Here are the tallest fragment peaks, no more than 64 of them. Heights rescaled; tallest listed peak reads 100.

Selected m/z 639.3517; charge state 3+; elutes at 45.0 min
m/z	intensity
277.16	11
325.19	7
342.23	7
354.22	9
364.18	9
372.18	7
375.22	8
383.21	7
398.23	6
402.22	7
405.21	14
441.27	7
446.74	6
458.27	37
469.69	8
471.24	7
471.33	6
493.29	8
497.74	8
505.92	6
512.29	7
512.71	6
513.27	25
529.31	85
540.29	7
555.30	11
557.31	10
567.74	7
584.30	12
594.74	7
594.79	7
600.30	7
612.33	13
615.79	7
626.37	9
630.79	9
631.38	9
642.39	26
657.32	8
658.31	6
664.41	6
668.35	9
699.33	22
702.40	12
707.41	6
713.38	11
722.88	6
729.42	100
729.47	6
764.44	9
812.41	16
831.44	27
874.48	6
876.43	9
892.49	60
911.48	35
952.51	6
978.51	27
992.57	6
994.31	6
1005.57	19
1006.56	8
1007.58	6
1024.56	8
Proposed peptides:
1. ADLGQVDLVIYSLASPVR (99%)
Chemical formula: C86H142N22O27
Theoretical neutral mass: 1915.0415 Da
Precursor error: -4.3 ppm
Explained intensity: 53%
Cleavages seen: 9 of 17
Residues whose order the peaks leave open: A1-V6, S15-R18
Fragment matches: 729.42 (y7); 529.31 (y5); 892.49 (y8); 458.27 (y4); 911.48 (b9); 642.39 (y6); 699.33 (b7); 1005.57 (y9); 812.41 (b8); 584.30 (b6); 364.18 (int. IYS); 1006.56 (b10-H2O); 1024.56 (b10); 441.27 (int. DLVI); 512.29 (y5-NH3); 446.74 (y8^2+); 707.41 (y13-H2O^2+); 874.48 (y8-H2O)

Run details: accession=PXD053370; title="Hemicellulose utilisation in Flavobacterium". Species: Flavobacterium sp. F52. Protein cleavage by trypsin. MS instrument: Orbitrap Fusion.